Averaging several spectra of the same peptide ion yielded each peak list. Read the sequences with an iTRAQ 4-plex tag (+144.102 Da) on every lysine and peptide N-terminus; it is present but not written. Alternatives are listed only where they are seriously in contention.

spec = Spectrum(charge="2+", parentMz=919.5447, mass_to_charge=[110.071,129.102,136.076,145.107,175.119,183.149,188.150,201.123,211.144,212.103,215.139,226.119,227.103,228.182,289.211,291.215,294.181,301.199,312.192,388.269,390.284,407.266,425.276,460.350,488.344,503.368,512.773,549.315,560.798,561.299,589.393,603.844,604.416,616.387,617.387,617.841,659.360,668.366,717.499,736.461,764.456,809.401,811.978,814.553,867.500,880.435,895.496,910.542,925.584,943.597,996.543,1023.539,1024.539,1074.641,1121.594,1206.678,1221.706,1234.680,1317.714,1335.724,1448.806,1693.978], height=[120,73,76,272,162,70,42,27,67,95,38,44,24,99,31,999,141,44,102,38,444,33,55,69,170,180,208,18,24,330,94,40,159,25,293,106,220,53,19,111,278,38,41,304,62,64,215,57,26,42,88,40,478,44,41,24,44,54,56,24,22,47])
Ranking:
  AKEFMEPLTLVK [near certain]
Mods: only the fixed ones
Elemental formula: C77[13C]9H144N17[15N]3O21S
Calculated mass: 1837.0749 Da
Bonds covered: 11 of 11
What each peak is:
ion	m/z
y1+	291.22
b6+	1024.54
y2+	390.28
b7++	561.30
y6+	814.55
b3+	617.39
b4+	764.46
intact tag	145.11
b9-H2O++	659.36
b5+	895.50
b6++	512.77
y3+	503.37
b2+	488.34
y4+	604.42
internal-PLT-H2O	294.18
a4+	736.46
b8++	617.84
internal-PLT	312.19
a3+	589.39
a6+	996.54
internal-PL-CO	183.15
a2+	460.35
internal-PL	211.14
a5+	867.50
p-H2O++	910.54
b9-H2O+	1317.71
internal-PLTL	425.28
b8+	1234.68
b9++	668.37
y8+	1074.64
y9+	1221.71
y7+	943.60
a1+	188.15
b7+	1121.59
y11++	811.98
internal-LT	215.14
y7-H2O+	925.58
a8+	1206.68
b9+	1335.72
internal-EP	227.10
b10+	1448.81
y5+	717.50
internal-KEF	549.32

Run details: Sample: Plasmodium falciparum. Fragment ions were generated by HCD.